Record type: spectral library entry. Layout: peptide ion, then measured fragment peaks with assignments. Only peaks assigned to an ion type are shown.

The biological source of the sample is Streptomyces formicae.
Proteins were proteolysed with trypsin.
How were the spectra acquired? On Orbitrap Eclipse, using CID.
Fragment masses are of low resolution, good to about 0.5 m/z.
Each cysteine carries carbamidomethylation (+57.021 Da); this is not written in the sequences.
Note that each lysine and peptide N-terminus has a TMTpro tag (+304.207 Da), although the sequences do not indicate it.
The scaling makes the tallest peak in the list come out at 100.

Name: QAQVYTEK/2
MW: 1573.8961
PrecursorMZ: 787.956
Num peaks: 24
405.21 7 a1
433.34 55 b1 or y1-H2O
451.29 44 y1
504.33 26 b2
580.36 26 y2
604.32 6 a3
632.40 62 b3
681.42 52 y3
703.40 9 a4
731.45 86 b4
779.43 47 prec-H2O++
844.48 100 y4
845.43 9 y4 iso1
894.43 47 b5
943.53 47 y5
944.55 7 y5 iso1
995.50 28 b6
1054.54 9 y6-NH3
1071.55 44 y6
1072.53 4 y6 iso1
1106.53 9 b7-H2O
1124.55 48 b7
1142.65 94 y7
1143.62 12 y7 iso1
Estimated confidence: high